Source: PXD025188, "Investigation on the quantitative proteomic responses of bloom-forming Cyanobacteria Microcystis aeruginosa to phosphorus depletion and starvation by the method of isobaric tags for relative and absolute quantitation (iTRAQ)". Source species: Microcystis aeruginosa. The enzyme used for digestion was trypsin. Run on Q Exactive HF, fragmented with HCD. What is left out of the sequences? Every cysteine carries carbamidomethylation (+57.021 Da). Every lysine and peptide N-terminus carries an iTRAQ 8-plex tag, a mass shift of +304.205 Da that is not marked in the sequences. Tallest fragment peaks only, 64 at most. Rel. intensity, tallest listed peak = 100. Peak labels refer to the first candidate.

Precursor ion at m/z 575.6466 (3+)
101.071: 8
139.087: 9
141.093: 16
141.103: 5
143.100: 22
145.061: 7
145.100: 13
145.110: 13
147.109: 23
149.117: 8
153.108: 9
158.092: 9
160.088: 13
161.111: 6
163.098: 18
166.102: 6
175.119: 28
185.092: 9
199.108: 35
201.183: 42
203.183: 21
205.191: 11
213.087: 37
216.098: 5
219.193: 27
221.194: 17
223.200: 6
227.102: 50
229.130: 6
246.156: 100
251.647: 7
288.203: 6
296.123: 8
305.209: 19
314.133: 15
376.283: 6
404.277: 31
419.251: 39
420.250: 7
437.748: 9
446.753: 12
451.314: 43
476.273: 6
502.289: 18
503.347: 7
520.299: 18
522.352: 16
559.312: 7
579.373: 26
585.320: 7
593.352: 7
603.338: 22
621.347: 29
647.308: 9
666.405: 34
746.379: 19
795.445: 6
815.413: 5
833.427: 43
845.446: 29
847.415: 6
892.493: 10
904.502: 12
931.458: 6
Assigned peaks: internal SGA 216.098; internal TPD-H2O 296.123; cleaved tag 305.209; internal TPD 314.133; b1 419.251; y6-H2O++ 437.748; y6++ 446.753; y1 451.314; b2-H2O 502.289; b2 520.299; y2 522.352; y3 579.373; a3 593.352; b3-H2O 603.338; b3 621.347; y4 666.405; y5 795.445; b5-H2O 815.413; b5 833.427; y6 892.493
Best candidate: NTTPDPESGAK (confidence 99%)
Molecular formula: C59[13C]14H121N19[15N]2O26
Theoretical neutral mass: 1723.9202 Da
Error: -1.3 ppm
Share of listed intensity explained: 34%
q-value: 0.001
Species: Microcystis aeruginosa
Order not fixed by the main ion series: P4-D5